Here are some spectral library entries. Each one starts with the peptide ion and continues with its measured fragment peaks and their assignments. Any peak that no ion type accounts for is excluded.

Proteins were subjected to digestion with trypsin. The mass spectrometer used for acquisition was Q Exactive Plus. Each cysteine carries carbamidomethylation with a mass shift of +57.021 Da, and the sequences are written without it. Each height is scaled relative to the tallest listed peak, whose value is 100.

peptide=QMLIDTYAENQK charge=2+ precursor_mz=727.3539
> 130.086:12.0 <y1-NH3+>
> 232.111:22.0 <a2+>
> 242.095:48.5 <b2-H2O+>
> 258.144:13.1 <y2-NH3+>
> 260.106:57.8 <b2+>
> 355.180:21.5 <b3-H2O+>
> 356.164:42.3 <b3-NH3+>
> 373.191:53.0 <b3+>
> 389.213:40.5 <y3+>
> 468.263:11.7 <b4-H2O+>
> 583.293:12.0 <b5-H2O+>
> 589.293:21.7 <y5+>
> 853.407:47.3 <y7+>
> 951.415:16.2 <y8-NH3+>
> 968.434:100.0 <y8+>
> 1081.514:50.0 <y9+>
> 1194.601:40.7 <y10+>
Estimated probability: 0.99

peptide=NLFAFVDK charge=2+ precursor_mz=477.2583
> 120.081:51.7 <imm. F>
> 130.086:6.2 <y1-NH3+>
> 147.113:16.9 <y1+>
> 200.139:100.0 <a2+>
> 219.113:11.8 <internal FA>
> 228.133:6.8 <b2+>
> 244.130:5.6 <y2-H2O+>
> 262.140:28.4 <y2+>
> 361.209:25.7 <y3+>
> 366.182:20.3 <internal FAF>
> 508.282:17.2 <y4+>
> 579.314:31.8 <y5+>
> 726.384:33.3 <y6+>
Estimated probability: 0.99